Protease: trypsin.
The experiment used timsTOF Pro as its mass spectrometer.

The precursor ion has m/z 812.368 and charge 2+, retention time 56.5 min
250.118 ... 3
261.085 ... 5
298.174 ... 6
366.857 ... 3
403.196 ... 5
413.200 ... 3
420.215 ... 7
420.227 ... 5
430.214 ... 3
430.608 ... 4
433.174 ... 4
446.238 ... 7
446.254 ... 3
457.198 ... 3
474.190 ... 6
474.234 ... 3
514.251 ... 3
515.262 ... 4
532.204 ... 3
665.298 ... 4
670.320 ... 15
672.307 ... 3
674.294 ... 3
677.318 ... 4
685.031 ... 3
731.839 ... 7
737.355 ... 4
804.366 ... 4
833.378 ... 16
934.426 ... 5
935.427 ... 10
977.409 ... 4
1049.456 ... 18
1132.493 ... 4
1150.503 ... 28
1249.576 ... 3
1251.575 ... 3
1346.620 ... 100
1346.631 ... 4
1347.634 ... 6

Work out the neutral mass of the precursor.
It is 1622.721 Da, since (m/z − 1.00728) × 2 gives that value.

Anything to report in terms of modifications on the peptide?
No, nothing to report.

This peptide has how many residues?
Residues: 14.

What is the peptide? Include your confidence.
YNPVTDTYSYSSAR
Reliability: 99%

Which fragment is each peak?
a2 at 250.118, b2-NH3 at 261.085, int(PVT) at 298.174, y4-NH3 at 403.196, int(PVTD) at 413.200, y4 at 420.215, a4 at 446.238, b4 at 474.234, int(PVTDT) at 514.251, y12-NH3++ at 665.298, y6 at 670.320, b6-H2O at 672.307, int(PVTDTY) at 677.318, y7 at 833.378, y8 at 934.426, y9 at 1049.456, y10-H2O at 1132.493, y10 at 1150.503, y11 at 1249.576, y12 at 1346.620, y12 M+1 at 1347.634